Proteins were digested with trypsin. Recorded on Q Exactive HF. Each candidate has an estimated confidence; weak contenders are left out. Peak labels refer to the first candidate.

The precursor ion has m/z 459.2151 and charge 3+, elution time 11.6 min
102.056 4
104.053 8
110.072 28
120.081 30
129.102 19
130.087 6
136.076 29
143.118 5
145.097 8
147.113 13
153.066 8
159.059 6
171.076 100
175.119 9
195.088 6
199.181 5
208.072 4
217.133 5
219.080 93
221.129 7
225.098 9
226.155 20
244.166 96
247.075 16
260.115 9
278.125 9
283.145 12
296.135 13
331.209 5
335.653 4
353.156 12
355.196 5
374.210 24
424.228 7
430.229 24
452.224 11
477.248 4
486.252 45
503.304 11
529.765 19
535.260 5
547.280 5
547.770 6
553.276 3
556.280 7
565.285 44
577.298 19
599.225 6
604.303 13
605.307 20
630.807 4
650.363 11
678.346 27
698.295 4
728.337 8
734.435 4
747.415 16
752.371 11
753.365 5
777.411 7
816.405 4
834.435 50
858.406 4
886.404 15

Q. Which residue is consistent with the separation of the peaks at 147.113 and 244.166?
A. Subtraction gives 97.053, which matches the residue mass of proline (P) (97.053).

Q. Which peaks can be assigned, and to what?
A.
147.113	y1 +K
244.166	y2 +P
430.229	y4 +GE
577.298	y5 +F
678.346	y6 +T
777.411	y7 +V
834.435	y8 +G
486.252	y9^2 +H
529.765	y10^2 +S
565.285	y11^2 +A
630.807	y12^2 +M
247.075	b2 +DM
599.225	b6
698.295	b7 +V
129.102	y1-18
130.087	y1-17
226.155	y2-18
355.196	y3-18
477.248	y9-18^2
556.280	y11-18^2
219.080	a2
195.088	int HG
225.098	int SH
278.125	int ASH-18
296.135	int ASH
353.156	int ASHG
102.056	imm(E)
104.053	imm(M)
110.072	imm(H)
120.081	imm(F)

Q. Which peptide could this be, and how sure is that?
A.
  DMASHGVTFGEPK	0.99

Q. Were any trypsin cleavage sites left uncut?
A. The peptide contains none.

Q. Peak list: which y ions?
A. y1, y2, y4, y5, y6, y7, y8, y9, y10, y11 and y12.